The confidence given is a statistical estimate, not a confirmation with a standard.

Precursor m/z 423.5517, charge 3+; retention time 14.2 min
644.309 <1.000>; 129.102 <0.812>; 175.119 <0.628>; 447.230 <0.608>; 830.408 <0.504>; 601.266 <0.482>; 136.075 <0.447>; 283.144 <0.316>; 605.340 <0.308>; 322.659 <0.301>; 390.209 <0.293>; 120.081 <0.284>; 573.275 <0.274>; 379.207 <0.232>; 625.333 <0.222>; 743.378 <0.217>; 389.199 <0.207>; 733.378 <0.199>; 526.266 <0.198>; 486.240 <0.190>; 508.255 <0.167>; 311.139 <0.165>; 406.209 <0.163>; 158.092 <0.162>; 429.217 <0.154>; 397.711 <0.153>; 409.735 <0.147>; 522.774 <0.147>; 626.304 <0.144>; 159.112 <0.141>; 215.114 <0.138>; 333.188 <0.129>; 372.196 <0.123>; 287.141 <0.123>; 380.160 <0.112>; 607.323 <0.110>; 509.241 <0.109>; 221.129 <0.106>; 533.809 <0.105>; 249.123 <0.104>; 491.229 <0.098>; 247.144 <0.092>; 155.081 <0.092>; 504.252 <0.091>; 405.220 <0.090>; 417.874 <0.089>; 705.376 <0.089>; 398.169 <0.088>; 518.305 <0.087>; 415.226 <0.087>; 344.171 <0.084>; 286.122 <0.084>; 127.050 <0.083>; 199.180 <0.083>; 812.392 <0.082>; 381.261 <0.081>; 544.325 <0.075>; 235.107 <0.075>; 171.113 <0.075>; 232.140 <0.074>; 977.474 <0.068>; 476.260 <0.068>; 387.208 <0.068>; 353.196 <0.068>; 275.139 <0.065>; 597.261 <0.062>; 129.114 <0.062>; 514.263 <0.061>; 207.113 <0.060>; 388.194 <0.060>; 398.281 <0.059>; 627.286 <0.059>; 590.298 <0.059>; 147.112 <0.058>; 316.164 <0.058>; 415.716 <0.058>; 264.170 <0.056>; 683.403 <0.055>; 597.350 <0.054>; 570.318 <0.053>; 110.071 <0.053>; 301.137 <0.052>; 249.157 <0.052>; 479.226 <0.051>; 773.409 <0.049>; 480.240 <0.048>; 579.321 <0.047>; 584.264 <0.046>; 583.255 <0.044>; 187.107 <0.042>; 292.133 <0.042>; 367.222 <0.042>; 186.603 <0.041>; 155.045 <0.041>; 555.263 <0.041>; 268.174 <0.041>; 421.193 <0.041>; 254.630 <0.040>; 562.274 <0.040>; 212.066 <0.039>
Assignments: none
Best candidate: unidentified
Neutral mass: 1267.633 Da

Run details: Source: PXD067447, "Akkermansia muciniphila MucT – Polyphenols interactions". Biological source: Akkermansia muciniphila ATCC BAA-835. Sample conditions: strain: MucT (ATCC BAA-835); material: cells; medium: basal medium; treatment: vehicle control; time: 21 h. Peptides were generated by digestion with trypsin. Which instrument and fragmentation? Orbitrap Exploris 480 and HCD.